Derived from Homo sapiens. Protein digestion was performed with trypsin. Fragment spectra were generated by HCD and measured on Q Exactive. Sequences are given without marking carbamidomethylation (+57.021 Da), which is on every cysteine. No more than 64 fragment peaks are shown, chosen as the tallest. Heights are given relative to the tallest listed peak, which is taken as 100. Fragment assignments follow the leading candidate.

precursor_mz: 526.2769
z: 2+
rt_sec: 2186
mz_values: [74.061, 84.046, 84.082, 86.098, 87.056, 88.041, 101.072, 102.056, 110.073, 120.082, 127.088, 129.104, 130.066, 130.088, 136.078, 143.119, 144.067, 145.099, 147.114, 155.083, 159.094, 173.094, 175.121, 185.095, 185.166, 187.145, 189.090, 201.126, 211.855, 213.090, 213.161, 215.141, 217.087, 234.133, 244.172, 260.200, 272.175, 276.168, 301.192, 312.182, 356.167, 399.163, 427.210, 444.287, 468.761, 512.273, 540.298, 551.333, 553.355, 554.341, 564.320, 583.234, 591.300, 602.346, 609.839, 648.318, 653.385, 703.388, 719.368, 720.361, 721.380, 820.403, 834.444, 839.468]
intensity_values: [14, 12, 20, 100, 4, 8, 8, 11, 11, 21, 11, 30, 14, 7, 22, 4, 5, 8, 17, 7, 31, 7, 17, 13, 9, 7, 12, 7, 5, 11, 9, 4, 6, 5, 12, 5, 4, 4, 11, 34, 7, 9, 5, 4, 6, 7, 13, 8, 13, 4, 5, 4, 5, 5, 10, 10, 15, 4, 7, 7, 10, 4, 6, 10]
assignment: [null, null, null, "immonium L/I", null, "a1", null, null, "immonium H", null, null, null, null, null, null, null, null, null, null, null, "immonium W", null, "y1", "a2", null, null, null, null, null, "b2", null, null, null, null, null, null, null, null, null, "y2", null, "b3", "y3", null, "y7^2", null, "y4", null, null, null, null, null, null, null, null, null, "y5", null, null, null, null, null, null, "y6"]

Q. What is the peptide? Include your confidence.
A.
- DPWLLDHR: very high

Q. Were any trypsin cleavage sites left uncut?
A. Count: 0.